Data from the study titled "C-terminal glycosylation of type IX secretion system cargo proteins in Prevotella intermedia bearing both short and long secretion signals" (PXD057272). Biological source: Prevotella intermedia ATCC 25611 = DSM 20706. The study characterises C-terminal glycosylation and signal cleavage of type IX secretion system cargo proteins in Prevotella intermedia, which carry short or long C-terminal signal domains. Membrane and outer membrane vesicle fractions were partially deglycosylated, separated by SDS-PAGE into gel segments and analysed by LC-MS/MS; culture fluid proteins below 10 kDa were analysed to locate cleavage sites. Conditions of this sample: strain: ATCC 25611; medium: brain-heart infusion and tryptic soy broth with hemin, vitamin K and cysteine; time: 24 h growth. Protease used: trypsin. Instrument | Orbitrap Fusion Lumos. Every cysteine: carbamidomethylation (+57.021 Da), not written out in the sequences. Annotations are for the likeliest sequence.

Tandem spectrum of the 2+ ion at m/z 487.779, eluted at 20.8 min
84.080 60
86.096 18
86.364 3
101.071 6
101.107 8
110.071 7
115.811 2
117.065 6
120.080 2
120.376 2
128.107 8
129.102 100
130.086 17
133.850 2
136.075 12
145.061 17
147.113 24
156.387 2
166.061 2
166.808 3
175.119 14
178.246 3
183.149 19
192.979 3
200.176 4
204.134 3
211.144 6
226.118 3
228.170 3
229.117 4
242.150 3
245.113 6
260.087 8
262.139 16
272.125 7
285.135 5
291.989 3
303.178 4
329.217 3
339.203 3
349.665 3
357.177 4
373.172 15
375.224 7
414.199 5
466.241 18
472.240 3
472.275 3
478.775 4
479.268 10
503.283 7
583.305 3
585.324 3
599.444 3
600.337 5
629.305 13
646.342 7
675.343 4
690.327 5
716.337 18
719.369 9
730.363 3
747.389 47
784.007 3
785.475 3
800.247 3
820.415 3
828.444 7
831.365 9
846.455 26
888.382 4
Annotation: 147.113 -> y1 +K, 262.139 -> y2 +D, 375.224 -> y3 +I, 503.283 -> y4 +Q, 646.342 -> y5 +E(+14.02), 747.389 -> y6 +T, 846.455 -> y7 +V, 228.170 -> b2 +KV, 329.217 -> b3 +T, 472.275 -> b4 +E(+14.02), 600.337 -> b5 +Q, 828.444 -> b7 +ID, 129.102 -> y1-H2O, 130.086 -> y1-NH3, 245.113 -> y2-NH3, 730.363 -> y6-NH3, 211.144 -> b2-NH3, 583.305 -> b5-NH3, 101.107 -> a1, 200.176 -> a2, 478.775 -> precursor-H2O^2, 479.268 -> precursor-NH3^2, 357.177 -> int QID, 373.172 -> int TE(+14.02)Q, 472.240 -> int VTE(+14.02)Q, 84.080 -> K-NH3 immonium, 86.096 -> L/I immonium, 101.071 -> Q immonium
Best match: KVTE(+14.02)QIDK 90%
Monoisotopic mass: 973.5444 Da
Bond coverage: 7 of 7
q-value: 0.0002
Residues whose order the peaks leave open: none